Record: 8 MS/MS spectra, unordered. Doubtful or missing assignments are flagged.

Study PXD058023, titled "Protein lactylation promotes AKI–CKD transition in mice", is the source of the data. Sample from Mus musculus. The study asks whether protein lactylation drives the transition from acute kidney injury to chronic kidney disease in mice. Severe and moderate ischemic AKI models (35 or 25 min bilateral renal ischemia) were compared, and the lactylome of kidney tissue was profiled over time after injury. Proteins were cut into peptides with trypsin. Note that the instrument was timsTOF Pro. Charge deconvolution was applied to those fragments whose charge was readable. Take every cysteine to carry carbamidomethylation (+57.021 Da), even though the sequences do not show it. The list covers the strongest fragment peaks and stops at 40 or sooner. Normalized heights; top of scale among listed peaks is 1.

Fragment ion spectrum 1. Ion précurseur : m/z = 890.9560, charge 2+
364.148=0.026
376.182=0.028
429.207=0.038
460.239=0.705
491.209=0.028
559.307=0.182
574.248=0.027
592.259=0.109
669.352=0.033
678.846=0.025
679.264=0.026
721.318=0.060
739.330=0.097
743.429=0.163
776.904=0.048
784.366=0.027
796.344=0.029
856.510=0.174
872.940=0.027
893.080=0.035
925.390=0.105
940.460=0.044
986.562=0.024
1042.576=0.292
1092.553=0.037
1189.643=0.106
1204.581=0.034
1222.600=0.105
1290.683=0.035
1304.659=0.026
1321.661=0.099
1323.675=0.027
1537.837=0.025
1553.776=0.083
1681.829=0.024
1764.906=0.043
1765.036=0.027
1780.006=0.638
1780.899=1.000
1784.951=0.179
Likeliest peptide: VEFDTFGELK(prop)VPTDK (prob. 0.90)
Chemical formula: C82H125N17O27
Species: Mus musculus
Observed mass: 1779.897 Da
Order not shown by the fragments: P12-K15
Peak identities:
364.148 → int FDT
376.182 → b3+
460.239 → y4+
491.209 → b4+
559.307 → y5+
574.248 → b5-H2O+
592.259 → b5+
721.318 → b6-H2O+
739.330 → b6+
743.429 → y6+
776.904 → y13++
796.344 → b7+
856.510 → y7+
925.390 → b8+
1042.576 → y9+
1189.643 → y10+
1204.581 → b10-H2O+
1222.600 → b10+
1290.683 → y11+
1321.661 → b11+
1681.829 → y14+
1780.899 → precursor+

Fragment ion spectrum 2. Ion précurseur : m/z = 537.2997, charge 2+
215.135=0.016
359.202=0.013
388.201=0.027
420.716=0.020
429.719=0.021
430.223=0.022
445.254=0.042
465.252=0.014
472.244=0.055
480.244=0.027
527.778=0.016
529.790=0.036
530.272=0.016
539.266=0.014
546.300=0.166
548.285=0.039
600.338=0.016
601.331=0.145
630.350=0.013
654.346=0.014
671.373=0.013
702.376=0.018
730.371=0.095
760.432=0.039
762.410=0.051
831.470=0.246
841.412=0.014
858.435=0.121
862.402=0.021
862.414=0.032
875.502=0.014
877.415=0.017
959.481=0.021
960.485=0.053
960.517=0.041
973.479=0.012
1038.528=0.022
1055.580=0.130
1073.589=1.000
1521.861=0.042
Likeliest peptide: LEAK(hib)TGVNR (prob. 0.90)
Chemical formula: C45H80N14O16
Species: Mus musculus
Observed mass: 1072.585 Da
Order not shown by the fragments: G6-R9
Peak identities:
445.254 → y4+
472.244 → y8-NH3++
546.300 → y5+
760.432 → y6+
831.470 → y7+
960.517 → y8+

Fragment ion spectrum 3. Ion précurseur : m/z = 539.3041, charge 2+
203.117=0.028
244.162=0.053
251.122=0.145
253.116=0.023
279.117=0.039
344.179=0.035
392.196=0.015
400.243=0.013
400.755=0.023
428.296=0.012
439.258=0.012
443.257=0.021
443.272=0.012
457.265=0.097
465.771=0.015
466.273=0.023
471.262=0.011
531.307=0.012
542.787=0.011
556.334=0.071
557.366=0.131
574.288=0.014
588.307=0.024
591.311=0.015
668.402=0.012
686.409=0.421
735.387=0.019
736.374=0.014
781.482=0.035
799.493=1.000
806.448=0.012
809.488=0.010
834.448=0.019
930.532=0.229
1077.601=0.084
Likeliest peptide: FMLEK(hib)VPK (prob. 0.90)
Chemical formula: C51H84N10O13S
Species: Mus musculus
Observed mass: 1076.594 Da
Order not shown by the fragments: K5-V6, P7-K8
Peak identities:
251.122 → a2+
279.117 → b2+
392.196 → b3+
439.258 → int LEK(hib)-H2O
457.265 → int LEK(hib)
465.771 → y7++
556.334 → int LEK(hib)V
557.366 → y4+
588.307 → int MLEK(hib)
668.402 → y5-H2O+
686.409 → y5+
781.482 → y6-H2O+
799.493 → y6+
806.448 → a6+
834.448 → b6+
930.532 → y7+
1077.601 → precursor+

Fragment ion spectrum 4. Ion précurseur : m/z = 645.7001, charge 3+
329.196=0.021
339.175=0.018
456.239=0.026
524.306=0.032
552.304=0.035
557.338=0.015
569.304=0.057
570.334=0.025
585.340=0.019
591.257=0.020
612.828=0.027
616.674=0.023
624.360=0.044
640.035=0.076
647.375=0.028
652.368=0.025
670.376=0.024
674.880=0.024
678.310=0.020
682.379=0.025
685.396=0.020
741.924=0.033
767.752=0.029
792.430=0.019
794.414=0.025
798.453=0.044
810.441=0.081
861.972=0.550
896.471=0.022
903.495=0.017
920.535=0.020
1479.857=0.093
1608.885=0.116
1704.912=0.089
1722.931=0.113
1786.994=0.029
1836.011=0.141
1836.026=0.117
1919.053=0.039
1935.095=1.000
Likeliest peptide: VLNELTQLK(hib)QLVDAHK (prob. 0.75)
Observed mass: 1934.078 Da
Peak identities:
456.239 → b4+
552.304 → b5-NH3+
569.304 → y5+
624.360 → y10-H2O++
640.035 → precursor-NH3+++
652.368 → b6-H2O+
670.376 → b6+
674.880 → y11-H2O++
682.379 → y6+
792.430 → y7-H2O+
810.441 → y7+
861.972 → y14++
1479.857 → y12+
1608.885 → y13+
1704.912 → y14-H2O+
1722.931 → y14+
1836.026 → y15+
1935.095 → precursor+

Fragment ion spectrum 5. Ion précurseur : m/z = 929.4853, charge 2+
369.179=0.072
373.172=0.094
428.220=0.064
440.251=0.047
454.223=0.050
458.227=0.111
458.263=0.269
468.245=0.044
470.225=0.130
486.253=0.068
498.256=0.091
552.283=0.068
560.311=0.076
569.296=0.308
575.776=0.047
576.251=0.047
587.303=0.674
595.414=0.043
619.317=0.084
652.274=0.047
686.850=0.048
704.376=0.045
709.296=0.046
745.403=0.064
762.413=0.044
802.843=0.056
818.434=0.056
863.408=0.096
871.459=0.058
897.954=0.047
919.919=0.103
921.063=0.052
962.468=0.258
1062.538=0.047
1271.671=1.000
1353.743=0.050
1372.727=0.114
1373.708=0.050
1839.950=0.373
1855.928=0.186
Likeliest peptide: SAVDLTPIVVEDK(hib)EEK (prob. 0.35)
Observed mass: 1856.956 Da
Peak identities:
373.172 → b4+
458.263 → a5+
468.245 → b5-H2O+
486.253 → b5+
569.296 → b6-H2O+
587.303 → b6+
863.408 → y6+
962.468 → y7+
1271.671 → y10+
1372.727 → y11+

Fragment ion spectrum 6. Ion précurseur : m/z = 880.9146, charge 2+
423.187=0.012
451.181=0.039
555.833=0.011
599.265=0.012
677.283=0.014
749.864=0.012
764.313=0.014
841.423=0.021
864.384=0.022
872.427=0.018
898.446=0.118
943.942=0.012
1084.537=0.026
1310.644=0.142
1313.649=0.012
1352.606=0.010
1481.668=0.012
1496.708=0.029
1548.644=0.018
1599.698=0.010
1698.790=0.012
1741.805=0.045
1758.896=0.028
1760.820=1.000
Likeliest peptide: TYGEPESVGMSK(hib)SFR (prob. 0.85)
Chemical formula: C76H117N19O27S
Species: Mus musculus
Observed mass: 1759.815 Da
Order not shown by the fragments: T1-Y2, G3-E4, P5-E6, M10-K12, S13-R15
Peak identities:
423.187 → a4+
451.181 → b4+
677.283 → b6+
764.313 → b7+
841.423 → y6+
898.446 → y7+
1084.537 → y9+
1310.644 → y11+
1352.606 → b12+
1496.708 → y13+
1760.820 → precursor+

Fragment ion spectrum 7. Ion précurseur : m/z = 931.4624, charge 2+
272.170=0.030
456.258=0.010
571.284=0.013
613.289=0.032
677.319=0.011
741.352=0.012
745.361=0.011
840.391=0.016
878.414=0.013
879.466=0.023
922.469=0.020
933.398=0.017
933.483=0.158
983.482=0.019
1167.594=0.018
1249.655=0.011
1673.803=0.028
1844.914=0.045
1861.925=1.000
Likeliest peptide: EHVDK(hib)AIELQPEDPR (prob. 0.40)
Observed mass: 1860.910 Da
Peak identities:
272.170 → y2+
613.289 → y5+
677.319 → b5-H2O+
741.352 → y6+
879.466 → b7+
922.469 → precursor-H2O++
983.482 → y8+
1167.594 → y10+
1249.655 → b10+
1861.925 → precursor+

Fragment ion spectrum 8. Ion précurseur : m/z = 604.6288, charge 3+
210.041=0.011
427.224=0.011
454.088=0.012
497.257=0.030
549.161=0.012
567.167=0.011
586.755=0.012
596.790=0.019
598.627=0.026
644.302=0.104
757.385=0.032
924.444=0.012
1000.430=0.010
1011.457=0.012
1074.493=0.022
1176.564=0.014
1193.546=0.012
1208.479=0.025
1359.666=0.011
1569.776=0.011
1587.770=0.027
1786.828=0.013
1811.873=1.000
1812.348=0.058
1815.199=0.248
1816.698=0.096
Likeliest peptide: SHEVK(hib)AEGYEVAHGGR (prob. 0.35)
Observed mass: 1810.865 Da
Peak identities:
497.257 → y5+
598.627 → precursor-H2O+++
924.444 → b8+
1074.493 → y10+
1359.666 → y12+
1569.776 → y14-H2O+
1587.770 → y14+
1811.873 → precursor+